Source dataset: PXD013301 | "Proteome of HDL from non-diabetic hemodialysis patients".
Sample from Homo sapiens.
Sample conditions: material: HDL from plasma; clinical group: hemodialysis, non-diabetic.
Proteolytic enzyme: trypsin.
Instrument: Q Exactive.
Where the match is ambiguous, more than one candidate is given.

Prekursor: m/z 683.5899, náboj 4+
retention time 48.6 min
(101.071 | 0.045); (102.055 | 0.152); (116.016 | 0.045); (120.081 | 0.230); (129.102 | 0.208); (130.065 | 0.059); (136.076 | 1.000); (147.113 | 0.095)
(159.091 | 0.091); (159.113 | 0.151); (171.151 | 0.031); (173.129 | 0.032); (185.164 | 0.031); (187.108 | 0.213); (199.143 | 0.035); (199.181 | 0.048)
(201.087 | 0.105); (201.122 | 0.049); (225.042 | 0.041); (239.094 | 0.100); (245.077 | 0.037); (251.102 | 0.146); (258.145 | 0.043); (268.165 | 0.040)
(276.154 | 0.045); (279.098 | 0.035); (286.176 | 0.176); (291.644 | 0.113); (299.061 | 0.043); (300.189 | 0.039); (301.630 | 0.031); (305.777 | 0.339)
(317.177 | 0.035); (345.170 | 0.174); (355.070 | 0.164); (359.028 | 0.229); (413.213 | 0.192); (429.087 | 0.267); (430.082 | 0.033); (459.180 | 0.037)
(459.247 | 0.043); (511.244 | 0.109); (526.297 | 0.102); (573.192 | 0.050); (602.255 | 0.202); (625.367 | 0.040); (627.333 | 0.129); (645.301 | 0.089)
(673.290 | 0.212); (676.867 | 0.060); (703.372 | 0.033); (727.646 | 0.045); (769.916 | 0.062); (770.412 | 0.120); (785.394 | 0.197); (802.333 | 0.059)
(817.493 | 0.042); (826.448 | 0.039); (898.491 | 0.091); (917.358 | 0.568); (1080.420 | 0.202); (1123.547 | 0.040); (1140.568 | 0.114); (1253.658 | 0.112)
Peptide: [+57.0215]-RMPC[+57.0215]AEDYLSVVLNQLC[+57.0215]VLHEK (confidence 70%) or none of these (confidence 30%)
Measured neutral mass: 2730.330 Da
Annotated peaks:
- 136.076: Imm-Y
- 917.358: b7
- 187.108: int SV
- 673.290: b5
- 129.102: y1-18
- 1080.420: b8
- 602.255: b4
- 785.394: y6
- 413.213: y3
- 286.176: int SVV
- 345.170: b2
- 102.055: Imm-E
- 159.113: int SV-28
- 251.102: int DY-28
- 627.333: y10^2
- 1140.568: y9
- 1253.658: y10
- 201.087: int AE
- 526.297: y4
- 147.113: y1
- 898.491: y7
- 769.916: y13^2
- 676.867: y11^2
- 802.333: b6
- 573.192: int PC[+57.0215]AED
- 201.122: int LS
- 101.071: Imm-Q
- 276.154: y2
- 258.145: y2-18
- 625.367: y5
- 1123.547: y9-17
- 268.165: int SVV-18
- 300.189: int LSV
- 826.448: y14^2
- 459.180: b7^2
- 245.077: int ED
- 199.143: int VV
- 279.098: int DY
- 317.177: a2
- 173.129: int LS-28
- 301.630: b4^2